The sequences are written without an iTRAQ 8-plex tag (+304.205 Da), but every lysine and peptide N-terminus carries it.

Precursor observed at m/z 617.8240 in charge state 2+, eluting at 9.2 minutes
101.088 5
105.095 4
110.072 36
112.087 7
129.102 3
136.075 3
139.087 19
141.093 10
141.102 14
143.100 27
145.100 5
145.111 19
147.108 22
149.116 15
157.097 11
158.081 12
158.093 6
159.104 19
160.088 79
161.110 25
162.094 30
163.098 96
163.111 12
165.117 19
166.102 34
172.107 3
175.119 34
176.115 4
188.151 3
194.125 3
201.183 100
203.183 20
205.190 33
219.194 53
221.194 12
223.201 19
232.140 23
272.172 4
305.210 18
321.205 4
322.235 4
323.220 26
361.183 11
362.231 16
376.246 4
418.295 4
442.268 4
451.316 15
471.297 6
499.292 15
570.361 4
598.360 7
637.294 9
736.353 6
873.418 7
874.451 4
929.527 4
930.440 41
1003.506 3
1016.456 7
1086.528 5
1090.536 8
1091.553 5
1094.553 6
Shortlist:
1. GHVFEEGR | 0.99
Modifications: only the fixed ones
Intensity explained: 19%
Backbone bonds with an ion: 6 of 7
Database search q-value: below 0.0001
Organism: Acanthochromis polyacanthus
Observed mass: 1233.633 Da
Order not fixed by the main ion series: F4-E5
Fragment annotation: Imm-H 110.072, Imm-R-NH3 112.087, y1-NH3 158.093, y1 175.119, y2 232.140, whole tag 305.210, y3 361.183, b1 362.231, a2 471.297, b2 499.292, a3 570.361, b3 598.360, y5 637.294, y6 736.353, y7 873.418, b6 1003.506

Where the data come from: Species: Acanthochromis polyacanthus. Sample conditions: material: whole brain; time: juvenile, 5 weeks old; extract: protein, tryptic peptides, SCX fractionated; mixed channels: control and elevated CO2 (short-term, long-term, inter-generational) for sensitive and tolerant parental phenotypes. The protease used was trypsin. MS instrument: Q Exactive HF.